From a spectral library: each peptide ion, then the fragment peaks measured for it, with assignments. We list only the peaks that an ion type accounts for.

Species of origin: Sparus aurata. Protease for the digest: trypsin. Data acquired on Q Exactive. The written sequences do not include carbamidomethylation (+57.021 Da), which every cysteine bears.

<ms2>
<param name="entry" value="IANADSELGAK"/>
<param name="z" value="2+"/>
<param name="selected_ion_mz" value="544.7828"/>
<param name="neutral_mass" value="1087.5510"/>
<mz_values>84.045 84.081 86.097 87.056 88.040 129.102 130.087 147.113 157.134 158.092 185.128 186.087 200.139 218.150 257.124 275.171 299.172 301.113 330.166 388.255 517.303 604.330 719.357 790.393 887.405 904.436 958.441 975.474</mz_values>
<intensity_values>38 52 999 82 33 49 29 72 327 76 212 90 19 24 11 98 57 14 11 107 20 127 107 88 18 113 15 58</intensity_values>
<annotation>"imm(E-H2O)" "imm(K-NH3)" "imm(L/I)" "imm(N)" "imm(D)" "y1-H2O" "y1-NH3" "y1" "a2" "internal-AN-CO" "b2" "internal-AN" "y2-H2O" "y2" "internal-ANA" "y3" "b3" "internal-NAD" "internal-SEL" "y4" "y5" "y6" "y7" "y8" "y9-NH3" "y9" "y10-NH3" "y10"</annotation>
</ms2>
Estimated probability: 0.99